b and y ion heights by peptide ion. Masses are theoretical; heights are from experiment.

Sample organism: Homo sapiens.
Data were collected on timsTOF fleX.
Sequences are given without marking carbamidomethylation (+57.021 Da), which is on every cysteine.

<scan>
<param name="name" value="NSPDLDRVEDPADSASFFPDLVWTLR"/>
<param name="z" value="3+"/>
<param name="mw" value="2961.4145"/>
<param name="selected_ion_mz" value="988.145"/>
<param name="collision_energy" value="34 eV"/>
<peak_mz>575.330 573.819 414.162 999.562 1030.963 968.976 389.251 500.285 897.442 1424.693 982.437 756.334 1026.485 712.818 1381.177 835.369 1145.019 787.482 908.903 1088.477 1380.731 674.398 791.853 1538.800 1146.631 1293.699 1451.768 1424.629 1194.553</peak_mz>
<RelativeIntensity>100 93 89 89 77 76 72 64 62 62 57 53 53 50 49 43 43 41 41 41 37 36 33 33 20 17 17 16 8</RelativeIntensity>
<ion>"y4+" "y9++" "b4+" "y8+" "b19++" "y17++" "y3+" "y8++" "b8+" "y25++" "b18++" "b14++" "b9+" "b13++" "y24++" "b16++" "b21++" "y6+" "b17++" "b20++" "y11+" "y5+" "b15++" "y13+" "y9+" "y10+" "y12+" "b13+" "b22++"</ion>
</scan>

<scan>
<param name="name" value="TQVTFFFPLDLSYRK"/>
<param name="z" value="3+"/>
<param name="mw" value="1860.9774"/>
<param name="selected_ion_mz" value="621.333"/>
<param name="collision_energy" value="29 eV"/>
<peak_mz>816.943 496.282 894.504 880.972 858.443 230.114 991.557 329.182 577.298 716.885 767.409 569.816 781.420</peak_mz>
<RelativeIntensity>100 62 56 45 40 38 37 32 30 30 27 16 15</RelativeIntensity>
<ion>"y13++" "y8++" "y7+" "y14++" "b14++" "b2+" "y8+" "b3+" "b5+" "y11++" "y12++" "y9++" "y6+"</ion>
</scan>

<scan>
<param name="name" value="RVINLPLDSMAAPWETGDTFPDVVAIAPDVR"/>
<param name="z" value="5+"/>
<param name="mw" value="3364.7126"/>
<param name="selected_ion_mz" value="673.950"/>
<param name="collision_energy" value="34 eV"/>
<peak_mz>741.425 243.637 670.388 557.304 420.751 840.494 486.267 461.279 596.388 504.795 605.834 1139.624 576.325 483.304 570.316 983.988 1008.584 1054.589 921.552 939.562 1034.512 274.187 806.525 1151.642</peak_mz>
<RelativeIntensity>100 94 79 75 67 66 53 49 48 47 44 40 37 36 34 34 30 30 28 27 25 21 11 5</RelativeIntensity>
<ion>"y7+" "y4++" "y6+" "y5+" "y8++" "y8+" "y4+" "b8++" "b5+" "b9++" "b11++" "b10+" "y11++" "b4+" "b10++" "b18++" "b9+" "y10+" "b8+" "y9+" "b19++" "y2+" "b7+" "y11+"</ion>
</scan>

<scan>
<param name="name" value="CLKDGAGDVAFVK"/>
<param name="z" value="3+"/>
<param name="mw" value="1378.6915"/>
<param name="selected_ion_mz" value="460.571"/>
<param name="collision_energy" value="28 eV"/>
<peak_mz>735.404 393.250 574.265 246.181 403.724 458.713 464.287 494.232 817.351 553.796 617.300 517.244 702.324 563.355 274.122 987.456 863.462 806.441 645.302 678.382 916.419 978.489 610.338</peak_mz>
<RelativeIntensity>100 89 79 71 69 67 66 58 58 54 53 46 44 42 41 39 37 35 31 28 28 21 19</RelativeIntensity>
<ion>"y7+" "y3+" "b5+" "y2+" "y8++" "b9++" "y4+" "b10++" "b8+" "y11++" "b12++" "b4+" "b7+" "y5+" "b2+" "b10+" "y9+" "y8+" "b6+" "y6+" "b9+" "y10+" "y12++"</ion>
</scan>

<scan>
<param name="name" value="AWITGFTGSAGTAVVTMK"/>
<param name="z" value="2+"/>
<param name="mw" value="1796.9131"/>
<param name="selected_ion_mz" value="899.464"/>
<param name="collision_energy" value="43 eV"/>
<peak_mz>258.124 1021.535 379.201 577.338 964.513 676.345 1326.672 1427.720 834.414 921.446 371.208 529.277 478.269 648.375 749.423 992.484 877.481 806.444 1269.651 472.255 1122.582 1049.505 1150.553 1540.804 777.393</peak_mz>
<RelativeIntensity>100 85 77 77 63 56 56 54 48 45 41 38 37 36 33 33 32 32 30 30 28 27 17 17 9</RelativeIntensity>
<ion>"b2+" "y11+" "y3+" "y5+" "y10+" "b6+" "y14+" "y15+" "b8+" "b9+" "b3+" "b5+" "y4+" "y6+" "y7+" "b10+" "y9+" "y8+" "y13+" "b4+" "y12+" "b11+" "b12+" "y16+" "b7+"</ion>
</scan>

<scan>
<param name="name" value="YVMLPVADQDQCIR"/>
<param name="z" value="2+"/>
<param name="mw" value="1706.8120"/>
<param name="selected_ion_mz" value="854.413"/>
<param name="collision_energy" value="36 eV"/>
<peak_mz>394.180 507.264 1201.563 1005.442 934.405 691.319 774.422 604.316 703.385 1104.510 576.292 819.378 448.234 889.449 1533.708 263.139 1445.688 288.203 1132.534 1420.624 1314.647 1017.507 1260.593</peak_mz>
<RelativeIntensity>100 78 62 17 14 13 12 11 11 10 10 9 8 7 7 7 7 6 5 4 4 3 2</RelativeIntensity>
<ion>"b3+" "b4+" "y10+" "y8+" "y7+" "y5+" "b7+" "b5+" "b6+" "y9+" "y4+" "y6+" "y3+" "b8+" "b13+" "b2+" "y12+" "y2+" "b10+" "b12+" "y11+" "b9+" "b11+"</ion>
</scan>